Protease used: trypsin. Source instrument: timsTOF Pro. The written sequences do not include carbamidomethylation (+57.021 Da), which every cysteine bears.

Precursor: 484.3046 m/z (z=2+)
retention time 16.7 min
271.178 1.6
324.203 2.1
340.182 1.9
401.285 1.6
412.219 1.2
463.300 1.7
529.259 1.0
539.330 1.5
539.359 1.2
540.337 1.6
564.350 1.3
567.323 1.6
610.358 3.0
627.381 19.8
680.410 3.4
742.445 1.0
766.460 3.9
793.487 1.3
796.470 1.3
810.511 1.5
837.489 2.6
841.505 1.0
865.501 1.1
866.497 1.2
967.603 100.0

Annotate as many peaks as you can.
y3 +IIR 401.285, y5 +EP 627.381, b5 567.323, b6 +I 680.410, b7 +I 793.487, y2-NH3 271.178, y5-NH3 610.358, b3-NH3 324.203, a5 539.330, parent 967.603

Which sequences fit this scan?
1) ARLEPIIR (90%)